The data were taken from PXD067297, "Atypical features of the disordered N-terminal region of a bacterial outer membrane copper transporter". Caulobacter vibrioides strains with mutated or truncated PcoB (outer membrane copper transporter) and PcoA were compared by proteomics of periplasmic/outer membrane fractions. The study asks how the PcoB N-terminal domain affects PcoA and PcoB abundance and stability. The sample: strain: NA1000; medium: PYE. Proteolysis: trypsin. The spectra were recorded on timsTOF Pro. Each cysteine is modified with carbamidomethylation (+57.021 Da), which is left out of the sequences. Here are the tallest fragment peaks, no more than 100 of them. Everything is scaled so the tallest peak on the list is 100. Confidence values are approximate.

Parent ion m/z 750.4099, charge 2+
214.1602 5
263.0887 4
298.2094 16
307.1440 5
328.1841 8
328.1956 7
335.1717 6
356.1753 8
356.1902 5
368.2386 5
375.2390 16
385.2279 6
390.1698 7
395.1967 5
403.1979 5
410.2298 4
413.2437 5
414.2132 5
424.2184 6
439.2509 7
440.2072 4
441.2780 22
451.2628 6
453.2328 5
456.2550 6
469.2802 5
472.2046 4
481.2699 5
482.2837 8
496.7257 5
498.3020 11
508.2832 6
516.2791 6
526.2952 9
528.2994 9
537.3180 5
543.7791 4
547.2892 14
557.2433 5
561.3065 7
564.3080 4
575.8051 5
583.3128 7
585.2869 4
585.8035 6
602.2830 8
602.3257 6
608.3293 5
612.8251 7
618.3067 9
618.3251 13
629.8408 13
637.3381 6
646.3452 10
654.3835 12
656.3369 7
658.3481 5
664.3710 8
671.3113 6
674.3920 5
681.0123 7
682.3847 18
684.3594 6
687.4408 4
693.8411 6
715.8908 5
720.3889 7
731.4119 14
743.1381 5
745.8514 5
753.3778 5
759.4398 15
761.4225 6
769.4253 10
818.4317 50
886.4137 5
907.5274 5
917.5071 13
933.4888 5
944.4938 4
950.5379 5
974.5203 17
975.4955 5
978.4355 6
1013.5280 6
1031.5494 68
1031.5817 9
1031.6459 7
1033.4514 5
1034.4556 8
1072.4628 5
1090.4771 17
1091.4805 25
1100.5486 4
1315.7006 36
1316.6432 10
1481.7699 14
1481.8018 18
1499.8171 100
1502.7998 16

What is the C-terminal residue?
R = arginine.

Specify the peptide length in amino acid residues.
16 amino acid residues.

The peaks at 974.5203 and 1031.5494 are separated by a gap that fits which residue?
Peak-to-peak difference 57.0291; matches glycine (G), residue mass 57.0215.

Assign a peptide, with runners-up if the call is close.
1) ALGGGLGGVSLDNTLR - very strong, 99%

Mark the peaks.
a5 = 328.1956; b5 = 356.1902; b6-H2O = 451.2628; b6 = 469.2802; a7 = 498.3020; b7-H2O = 508.2832; y10++ = 516.2791; b7 = 526.2952; y11-NH3++ = 564.3080; b8 = 583.3128; y5 = 618.3251; y13++ = 629.8408; y14++ = 658.3481; b9-H2O = 664.3710; b9 = 682.3847; y6 = 731.4119; b10 = 769.4253; y7 = 818.4317; y8 = 917.5071; y9 = 974.5203; y10-H2O = 1013.5280; y10 = 1031.5494; y14 = 1315.7006; prec = 1499.8171

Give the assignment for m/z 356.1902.
It is b5 at m/z 356.1902: the first 5 residues (ALGGG), charge 1+.

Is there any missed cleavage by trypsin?
No missed sites.

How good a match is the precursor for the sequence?
m/z calculated: 750.4125. Resulting error: -3.4 ppm.

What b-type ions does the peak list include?
b5, b6, b7, b8, b9 and b10.